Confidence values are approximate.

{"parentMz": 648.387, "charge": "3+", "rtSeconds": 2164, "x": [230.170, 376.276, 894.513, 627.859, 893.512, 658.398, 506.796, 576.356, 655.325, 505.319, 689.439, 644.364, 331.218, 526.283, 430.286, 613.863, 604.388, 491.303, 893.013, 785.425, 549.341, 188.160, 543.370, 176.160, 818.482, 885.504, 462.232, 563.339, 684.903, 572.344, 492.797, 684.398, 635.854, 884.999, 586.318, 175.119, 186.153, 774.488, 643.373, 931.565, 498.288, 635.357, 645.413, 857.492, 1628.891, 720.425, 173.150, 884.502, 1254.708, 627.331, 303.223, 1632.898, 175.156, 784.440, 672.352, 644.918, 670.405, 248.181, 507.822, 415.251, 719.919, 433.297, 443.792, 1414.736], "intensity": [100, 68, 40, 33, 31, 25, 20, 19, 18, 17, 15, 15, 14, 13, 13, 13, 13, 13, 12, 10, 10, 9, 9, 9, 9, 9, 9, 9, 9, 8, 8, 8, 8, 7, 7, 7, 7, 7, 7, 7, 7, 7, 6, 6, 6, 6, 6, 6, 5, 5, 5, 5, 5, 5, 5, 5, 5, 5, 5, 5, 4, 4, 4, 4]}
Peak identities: y1 +K[TMT6plex] (376.276) | y2 +E (505.319) | y3 +A (576.356) | y4 +L (689.439) | y5 +E (818.482) | y6 +L (931.565) | y7^2 +K[TMT6plex] (644.918) | b3 +[TMT6plex]-D[Dehydrated]AQ (526.283) | b4 +E (655.325) | b5^2 +K[TMT6plex] (506.796) | b6^2 +L (563.339) | b7 +E (1254.708) | b7^2 (627.859) | b8^2 +L (684.398) | b9^2 +A (719.919) | b10^2 +E (784.440) | a3 (498.288) | a4 (627.331) | cleaved tag (230.170) | y7^2 13C (645.413) | b8^2 13C (684.903) | b9^2 13C (720.425)
Rank 1: [TMT6plex]-D[Dehydrated]AQEK[TMT6plex]LELAEK[TMT6plex] (prob. 0.85); or other (prob. 0.15)
Formula: C78[13C]12H150N17[15N]3O26; Bond coverage: 8 of 10; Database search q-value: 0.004; Observed mass: 1942.139 Da

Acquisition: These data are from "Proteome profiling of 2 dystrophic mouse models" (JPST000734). Material from Mus musculus was analysed. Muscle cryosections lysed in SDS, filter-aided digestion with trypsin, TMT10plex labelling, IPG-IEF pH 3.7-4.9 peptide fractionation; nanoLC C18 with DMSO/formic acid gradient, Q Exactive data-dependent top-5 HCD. Sample details: strain: C57BL/6 background; material: tibialis anterior muscle; health: mixed: healthy and Duchenne muscular dystrophy models; time: 80 weeks of age; multiplexed genotypes: wild type, mdx, mdx52 (3 mice each); fraction: IEF fraction 44. Protein cleavage by trypsin. Measured on Q Exactive (HCD).